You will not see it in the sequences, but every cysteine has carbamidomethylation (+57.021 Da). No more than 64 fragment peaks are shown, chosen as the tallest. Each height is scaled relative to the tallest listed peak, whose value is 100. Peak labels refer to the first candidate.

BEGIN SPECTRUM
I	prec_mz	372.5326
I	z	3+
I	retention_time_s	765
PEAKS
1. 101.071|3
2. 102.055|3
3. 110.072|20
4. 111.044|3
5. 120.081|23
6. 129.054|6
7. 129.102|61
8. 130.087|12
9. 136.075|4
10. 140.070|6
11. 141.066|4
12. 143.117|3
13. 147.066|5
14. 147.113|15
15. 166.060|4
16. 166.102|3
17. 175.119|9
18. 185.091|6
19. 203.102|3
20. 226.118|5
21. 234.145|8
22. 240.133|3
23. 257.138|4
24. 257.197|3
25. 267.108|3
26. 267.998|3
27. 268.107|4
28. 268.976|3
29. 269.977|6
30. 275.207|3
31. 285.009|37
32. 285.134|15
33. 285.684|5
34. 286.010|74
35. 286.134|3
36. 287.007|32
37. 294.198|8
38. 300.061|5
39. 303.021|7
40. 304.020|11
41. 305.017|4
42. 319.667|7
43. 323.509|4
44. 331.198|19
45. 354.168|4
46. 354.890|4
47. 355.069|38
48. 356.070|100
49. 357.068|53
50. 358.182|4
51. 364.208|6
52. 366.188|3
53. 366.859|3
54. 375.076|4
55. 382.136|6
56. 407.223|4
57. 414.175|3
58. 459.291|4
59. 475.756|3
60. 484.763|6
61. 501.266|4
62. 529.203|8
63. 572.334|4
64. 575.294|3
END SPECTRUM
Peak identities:
147.113 → y1
234.145 → y2
331.198 → y3
166.102 → y3++
459.291 → y4
294.198 → y5++
484.763 → y8++
323.509 → y8+++
285.134 → b2
414.175 → b3
529.203 → b4
129.102 → y1-H2O
130.087 → y1-NH3
285.684 → y5-NH3++
407.223 → y7-H2O++
475.756 → y8-H2O++
257.138 → a2
366.859 → precursor-NH3+++
382.136 → internal HED
501.266 → internal EDKK
102.055 → immonium E
110.072 → immonium H
120.081 → immonium F
Candidate peptides:
#1 FHEDKKPSK [99%]
Modified residues: none
Calculated monoisotopic mass: 1114.5771 Da
Precursor mass error: -1.0 ppm
Backbone bonds with an ion: 8 of 8
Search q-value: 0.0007
From protein: PALM2-AKAP2 fusion protein (Pakap, O54931)
Species: Mus musculus
Precursor neutral mass: 1114.576 Da
Order taken from the database: none

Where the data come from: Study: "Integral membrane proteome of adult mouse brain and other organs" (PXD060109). The sample analysed here came from Mus musculus. Sample details: genotype: wild type; material: kidney; extract: integral membrane fraction (carbonate-extracted); time: adult. Proteolysis: trypsin.